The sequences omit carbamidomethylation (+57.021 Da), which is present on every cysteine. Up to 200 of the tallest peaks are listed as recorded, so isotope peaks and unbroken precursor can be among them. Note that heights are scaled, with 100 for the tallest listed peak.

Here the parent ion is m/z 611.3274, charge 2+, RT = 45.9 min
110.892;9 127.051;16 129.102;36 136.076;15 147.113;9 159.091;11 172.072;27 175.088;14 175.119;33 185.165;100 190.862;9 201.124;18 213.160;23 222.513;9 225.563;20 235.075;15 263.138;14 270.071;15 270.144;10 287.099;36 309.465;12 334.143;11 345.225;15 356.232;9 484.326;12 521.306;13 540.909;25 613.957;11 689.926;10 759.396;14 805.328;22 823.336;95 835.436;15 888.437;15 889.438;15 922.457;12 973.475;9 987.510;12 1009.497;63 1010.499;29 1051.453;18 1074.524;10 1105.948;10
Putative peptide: VLSSGEQFQVK
Estimated confidence: confident
Monoisotopic mass: 1220.6401 Da
Mass error: +0.1 ppm
Intensity explained: 35%
Bonds covered: 5 of 10
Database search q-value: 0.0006
Residues whose order the peaks leave open: V1-L2, G5-Q7, F8-V10
Peak identities:
185.165,a2
1009.497,y9
129.102,y1-H2O
1010.499,y9 M+1
213.160,b2
835.436,y7
521.306,y4
922.457,y8
147.113,y1
356.232,y3-H2O

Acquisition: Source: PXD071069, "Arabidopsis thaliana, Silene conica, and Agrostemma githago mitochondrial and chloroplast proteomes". Sample details: organism: Arabidopsis thaliana; strain: Col-0; material: purified chloroplasts from rosette leaves; time: about 9 weeks after sowing; medium: potting mix, short day (10 h light); extract: PreOmics iST lysis, S-trap tryptic digest. The proteins underwent trypsin digestion. Setup: Q Exactive HF, HCD.